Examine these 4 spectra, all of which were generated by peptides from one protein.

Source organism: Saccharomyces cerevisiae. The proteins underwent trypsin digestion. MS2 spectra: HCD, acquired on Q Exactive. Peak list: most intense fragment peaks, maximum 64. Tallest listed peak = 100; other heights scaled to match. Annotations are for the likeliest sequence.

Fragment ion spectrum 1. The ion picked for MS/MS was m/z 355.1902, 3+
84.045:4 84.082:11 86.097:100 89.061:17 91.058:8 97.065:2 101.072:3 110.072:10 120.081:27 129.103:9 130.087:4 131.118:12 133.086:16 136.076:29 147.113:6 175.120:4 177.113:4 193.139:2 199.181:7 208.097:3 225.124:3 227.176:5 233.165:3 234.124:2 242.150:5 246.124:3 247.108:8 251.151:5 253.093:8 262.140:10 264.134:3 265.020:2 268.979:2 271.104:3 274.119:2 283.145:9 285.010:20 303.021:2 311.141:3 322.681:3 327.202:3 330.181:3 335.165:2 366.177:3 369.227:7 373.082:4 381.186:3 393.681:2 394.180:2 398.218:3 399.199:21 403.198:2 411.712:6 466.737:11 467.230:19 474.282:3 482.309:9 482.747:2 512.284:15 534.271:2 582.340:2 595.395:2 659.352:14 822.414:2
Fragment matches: 147.11: y1, 262.14: y2, 399.20: y3, 512.28: y4, 659.35: y5, 330.18: y5++, 822.41: y6, 411.71: y6++, 242.15: b2, 129.10: y1-H2O, 130.09: y1-NH3, 381.19: y3-H2O, 403.20: y6-NH3++, 466.74: y7-H2O++, 467.23: y7-NH3++, 225.12: b2-NH3, 534.27: b4-H2O, 251.15: int(IH), 253.09: int(HD), 283.15: int(YF-CO), 311.14: int(YF), 366.18: int(IHD), 398.22: int(FIH), 84.05: Q-NH3 immonium, 84.08: K-NH3 immonium, 86.10: L/I immonium, 101.07: Q immonium, 110.07: H immonium, 120.08: F immonium, 136.08: Y immonium
Candidate peptides:
1) LQYFIHDK (very strong, 99%)

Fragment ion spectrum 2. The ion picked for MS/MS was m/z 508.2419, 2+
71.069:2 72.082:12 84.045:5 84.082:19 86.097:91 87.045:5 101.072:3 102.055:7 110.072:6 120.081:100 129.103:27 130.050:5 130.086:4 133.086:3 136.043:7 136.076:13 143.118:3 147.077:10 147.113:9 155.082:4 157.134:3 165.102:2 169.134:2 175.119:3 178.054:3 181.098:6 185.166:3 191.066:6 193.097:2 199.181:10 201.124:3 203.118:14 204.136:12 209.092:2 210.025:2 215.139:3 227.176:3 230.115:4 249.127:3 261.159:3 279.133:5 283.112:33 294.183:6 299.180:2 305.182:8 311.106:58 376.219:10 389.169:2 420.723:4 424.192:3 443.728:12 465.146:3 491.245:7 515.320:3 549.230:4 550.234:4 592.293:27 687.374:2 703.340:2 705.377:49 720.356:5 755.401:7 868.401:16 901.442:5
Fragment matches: 147.11: y1, 204.14: y2, 305.18: y3, 376.22: y4, 491.25: y5, 592.29: y6, 705.38: y7, 868.40: y8, 311.11: b2, 424.19: b3, 129.10: y1-H2O, 130.09: y1-NH3, 687.37: y7-H2O, 283.11: a2, 215.14: int(IT), 230.12: int(ATG), 389.17: int(TDAT), 84.08: K-NH3 immonium, 86.10: L/I immonium, 120.08: F immonium
Candidate peptides:
1) FM[+31.9898]ITDATGK (strong, 90%)

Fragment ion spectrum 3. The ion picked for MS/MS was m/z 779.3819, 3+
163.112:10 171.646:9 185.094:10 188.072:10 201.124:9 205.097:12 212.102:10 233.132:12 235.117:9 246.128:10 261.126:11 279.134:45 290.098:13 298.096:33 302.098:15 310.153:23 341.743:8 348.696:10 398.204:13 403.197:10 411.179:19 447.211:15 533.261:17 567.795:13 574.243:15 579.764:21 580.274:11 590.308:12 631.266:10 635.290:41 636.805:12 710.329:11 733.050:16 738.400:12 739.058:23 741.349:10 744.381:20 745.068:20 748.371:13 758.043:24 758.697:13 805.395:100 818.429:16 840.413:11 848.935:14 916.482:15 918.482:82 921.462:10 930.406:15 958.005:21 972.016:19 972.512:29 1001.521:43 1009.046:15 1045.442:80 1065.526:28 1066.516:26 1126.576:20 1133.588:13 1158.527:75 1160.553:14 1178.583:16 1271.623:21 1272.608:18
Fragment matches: 310.15: y3, 447.21: y4, 635.29: y6, 748.37: y7, 805.40: y8, 403.20: y8++, 918.48: y9, 1065.53: y10, 533.26: y10++, 1178.58: y11, 298.10: b2, 411.18: b3, 574.24: b4, 631.27: b5, 930.41: b8, 1045.44: b9, 1158.53: b10, 579.76: b10++, 1271.62: b11, 235.12: y2-H2O, 1001.52: y10-CH4SO, 758.04: precursor-CH4SO+++, 201.12: int(LS), 233.13: int(IM[+15.9949]-CO), 261.13: int(IM[+15.9949]), 302.10: int(DAD)
Candidate peptides:
1) HC[+57.0215]IYGLDADLIM[+15.9949]LGLSTHGPH (very strong, 99%)

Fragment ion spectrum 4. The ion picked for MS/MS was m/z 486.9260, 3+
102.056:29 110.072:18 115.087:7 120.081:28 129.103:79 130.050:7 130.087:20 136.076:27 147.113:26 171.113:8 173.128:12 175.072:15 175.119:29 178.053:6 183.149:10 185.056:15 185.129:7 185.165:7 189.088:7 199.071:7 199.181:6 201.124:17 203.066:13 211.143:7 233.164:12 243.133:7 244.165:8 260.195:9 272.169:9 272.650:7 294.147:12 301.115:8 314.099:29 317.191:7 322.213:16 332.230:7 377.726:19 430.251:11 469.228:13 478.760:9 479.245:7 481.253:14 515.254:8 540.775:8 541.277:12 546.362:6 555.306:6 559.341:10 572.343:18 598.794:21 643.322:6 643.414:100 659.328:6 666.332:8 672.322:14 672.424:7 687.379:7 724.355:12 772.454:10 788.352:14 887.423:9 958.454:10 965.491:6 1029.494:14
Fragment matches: 147.11: y1, 294.15: y2, 272.65: y4++, 659.33: y5, 788.35: y6, 887.42: y7, 958.45: y8, 1029.49: y9, 515.25: y9++, 572.34: b6, 129.10: y1-H2O, 130.09: y1-NH3, 555.31: b6-NH3, 481.25: precursor-NH3+++, 102.06: E immonium, 110.07: H immonium
Candidate peptides:
1) KTSIAAVEDHIM[+15.9949]K (very strong, 99%)

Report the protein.
5'-3' exoribonuclease 1 (XRN1, P22147).